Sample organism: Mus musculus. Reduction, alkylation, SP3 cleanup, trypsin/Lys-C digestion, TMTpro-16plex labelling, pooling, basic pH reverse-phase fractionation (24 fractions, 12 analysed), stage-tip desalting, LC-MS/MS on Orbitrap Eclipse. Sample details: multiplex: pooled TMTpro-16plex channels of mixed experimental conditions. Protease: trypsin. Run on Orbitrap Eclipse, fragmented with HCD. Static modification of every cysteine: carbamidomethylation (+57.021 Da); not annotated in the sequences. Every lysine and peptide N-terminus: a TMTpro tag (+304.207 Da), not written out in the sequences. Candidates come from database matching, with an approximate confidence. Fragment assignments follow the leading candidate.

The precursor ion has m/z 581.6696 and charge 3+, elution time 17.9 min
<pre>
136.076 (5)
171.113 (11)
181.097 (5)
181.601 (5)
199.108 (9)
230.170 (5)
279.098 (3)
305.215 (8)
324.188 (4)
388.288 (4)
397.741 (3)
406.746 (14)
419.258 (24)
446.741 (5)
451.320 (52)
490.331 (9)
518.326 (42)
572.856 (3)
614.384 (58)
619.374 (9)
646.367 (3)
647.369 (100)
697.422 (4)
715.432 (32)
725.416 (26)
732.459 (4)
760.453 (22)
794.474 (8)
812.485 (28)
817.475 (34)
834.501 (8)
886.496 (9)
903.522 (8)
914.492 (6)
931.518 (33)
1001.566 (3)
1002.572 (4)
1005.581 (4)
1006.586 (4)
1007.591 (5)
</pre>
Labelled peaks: 647.369 b3+ | 614.384 y2+ | 451.320 y1+ | 518.326 b2+ | 817.475 b5+ | 931.518 b6+ | 715.432 y3+ | 812.485 y4+ | 419.258 b1+ | 760.453 b4+ | 406.746 y4++ | 171.113 internal-IG | 619.374 a3+ | 490.331 a2+ | 199.108 internal-PT | 794.474 y4-H2O+ | 903.522 a6+ | 305.215 whole tag | 914.492 b6-NH3+ | 136.076 immonium Y | 181.097 internal-PT-H2O | 732.459 a4+ | 697.422 y3-H2O+ | 397.741 y4-H2O++
Top candidate: NVEIGNPTYK - almost certain, 99%
Chemical formula: C66[13C]14H129N15[15N]4O23
Calculated monoisotopic mass: 1741.9860 Da
Matched intensity: 84%
Source protein: Prolow-density lipoprotein receptor-related protein 1 (Lrp1, Q91ZX7)
Location: 4466-4475
Protein's organism: Mus musculus
Residues whose order the peaks leave open: none